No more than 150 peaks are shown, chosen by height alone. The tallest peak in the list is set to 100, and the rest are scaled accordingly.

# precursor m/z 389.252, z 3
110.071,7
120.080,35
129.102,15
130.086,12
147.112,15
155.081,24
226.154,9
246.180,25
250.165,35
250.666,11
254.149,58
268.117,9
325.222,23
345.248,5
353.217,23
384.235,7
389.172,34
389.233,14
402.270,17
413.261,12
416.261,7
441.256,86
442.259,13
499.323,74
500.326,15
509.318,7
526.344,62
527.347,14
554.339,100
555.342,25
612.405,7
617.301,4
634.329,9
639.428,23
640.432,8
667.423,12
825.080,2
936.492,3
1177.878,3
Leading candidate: RVQGLLPGVVK
Chance of being right: 0.99
Modified residues: none; Molecular formula: C53H96N16O13; Monoisotopic mass: 1164.7343 Da; Protein: Putative succinate-semialdehyde dehydrogenase [NADP(+)] (gabD2, A0R4Q0); Position in protein: 130-140; Species: Mycolicibacterium smegmatis; Neutral mass: 1164.734 Da; Order not shown by the fragments: R1-Q3
Peak identities: y1 = 147.112 | y2 = 246.180 | y3 = 345.248 | y4 = 402.270 | y5 = 499.323 | y5++ = 250.165 | y6 = 612.405 | b3 = 384.235 | b4 = 441.256 | b5 = 554.339 | b6 = 667.423 | y1-H2O = 129.102 | y1-NH3 = 130.086 | b2-NH3++ = 120.080 | a4 = 413.261 | a5 = 526.344 | a6 = 639.428 | int PG = 155.081 | int PGV = 254.149 | int PGVV = 353.217 | y5++ M+1 = 250.666 | b4 M+1 = 442.259 | y5 M+1 = 500.326 | a5 M+1 = 527.347 | b5 M+1 = 555.342 | a6 M+1 = 640.432

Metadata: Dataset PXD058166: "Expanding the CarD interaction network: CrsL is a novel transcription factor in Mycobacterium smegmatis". Species sampled: Mycolicibacterium smegmatis. Anti-FLAG M2 resin immunoprecipitation from lysates, elution with 3x FLAG peptide, tryptic digestion; nanoLC on Acclaim PepMap100 50 cm column coupled to Orbitrap Fusion Lumos, label-free. Protease for the digest: trypsin. Instrument and fragmentation method: Orbitrap Fusion Lumos, HCD.